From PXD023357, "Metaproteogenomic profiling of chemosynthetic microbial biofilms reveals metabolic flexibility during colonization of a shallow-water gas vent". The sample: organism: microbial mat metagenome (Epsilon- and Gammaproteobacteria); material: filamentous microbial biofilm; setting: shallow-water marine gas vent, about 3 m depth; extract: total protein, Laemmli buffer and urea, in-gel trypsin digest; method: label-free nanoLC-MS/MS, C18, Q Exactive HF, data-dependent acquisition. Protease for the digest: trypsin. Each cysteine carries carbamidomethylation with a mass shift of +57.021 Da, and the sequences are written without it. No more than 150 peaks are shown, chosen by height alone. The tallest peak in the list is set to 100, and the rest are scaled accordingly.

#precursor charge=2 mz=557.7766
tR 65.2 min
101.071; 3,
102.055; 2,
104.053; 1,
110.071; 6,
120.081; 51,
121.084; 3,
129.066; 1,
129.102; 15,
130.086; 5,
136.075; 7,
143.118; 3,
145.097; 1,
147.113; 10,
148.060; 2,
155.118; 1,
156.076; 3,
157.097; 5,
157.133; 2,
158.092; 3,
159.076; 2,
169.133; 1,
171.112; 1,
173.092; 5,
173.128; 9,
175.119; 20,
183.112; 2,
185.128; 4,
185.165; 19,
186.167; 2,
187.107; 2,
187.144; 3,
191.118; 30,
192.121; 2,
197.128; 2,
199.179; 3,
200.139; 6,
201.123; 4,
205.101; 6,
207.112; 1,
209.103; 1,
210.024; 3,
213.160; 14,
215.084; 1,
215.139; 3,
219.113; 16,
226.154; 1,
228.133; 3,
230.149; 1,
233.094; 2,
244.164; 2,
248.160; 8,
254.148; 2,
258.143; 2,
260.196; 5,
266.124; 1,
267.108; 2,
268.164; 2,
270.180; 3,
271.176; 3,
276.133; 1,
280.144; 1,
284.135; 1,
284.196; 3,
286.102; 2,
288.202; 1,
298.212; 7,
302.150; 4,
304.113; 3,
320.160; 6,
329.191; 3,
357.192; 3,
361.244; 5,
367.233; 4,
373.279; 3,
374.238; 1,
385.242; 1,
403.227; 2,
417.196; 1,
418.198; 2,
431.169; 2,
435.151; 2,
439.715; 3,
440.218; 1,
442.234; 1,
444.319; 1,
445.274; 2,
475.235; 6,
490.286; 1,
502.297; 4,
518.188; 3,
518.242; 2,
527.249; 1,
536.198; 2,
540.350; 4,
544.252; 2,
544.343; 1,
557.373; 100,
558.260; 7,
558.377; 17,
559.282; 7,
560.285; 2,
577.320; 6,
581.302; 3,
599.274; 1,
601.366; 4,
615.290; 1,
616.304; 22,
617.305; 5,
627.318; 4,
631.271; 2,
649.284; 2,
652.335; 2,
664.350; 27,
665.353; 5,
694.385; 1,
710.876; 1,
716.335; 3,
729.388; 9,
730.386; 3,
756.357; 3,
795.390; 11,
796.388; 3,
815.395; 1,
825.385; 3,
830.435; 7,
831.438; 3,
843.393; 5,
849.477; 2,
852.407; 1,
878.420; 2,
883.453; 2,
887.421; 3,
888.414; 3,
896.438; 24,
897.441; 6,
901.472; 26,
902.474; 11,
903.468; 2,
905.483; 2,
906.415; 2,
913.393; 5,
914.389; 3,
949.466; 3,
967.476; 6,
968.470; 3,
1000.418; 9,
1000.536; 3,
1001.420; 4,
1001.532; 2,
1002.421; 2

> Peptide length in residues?
The peptide is 10 residues long.

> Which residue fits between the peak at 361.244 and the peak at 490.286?
A difference of 129.042 is observed; it matches glutamate (E), residue mass 129.043.

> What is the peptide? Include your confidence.
FATMSSEITK
Probability correct: 99%

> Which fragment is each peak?
147.113,y1
248.160,y2
361.244,y3
490.286,y4
577.320,y5
664.350,y6
795.390,y7
896.438,y8
967.476,y9
219.113,b2
320.160,b3
129.102,y1-H2O
130.086,y1-NH3
230.149,y2-H2O
878.420,y8-H2O
439.715,y8-H2O 2+
949.466,y9-H2O
475.235,y9-H2O 2+
302.150,b3-H2O
191.118,a2
286.102,SSE-H2O internal
304.113,SSE internal
417.196,SSEI internal
435.151,MSSE internal
102.055,imm E
104.053,imm M
120.081,imm F
121.084,imm F M+1
192.121,a2 M+1
440.218,y8-H2O 2+ M+1
665.353,y6 M+1
796.388,y7 M+1
897.441,y8 M+1
Probable second peptide in the scan: IVATLGPATDR, charge 2, m/z 557.32; its peaks: y1 175.119, b2 213.160, b3 284.196, b4 385.242, y5 559.282, y6 616.304, y7 729.388, y8 830.435, y9 901.472, y10 1000.536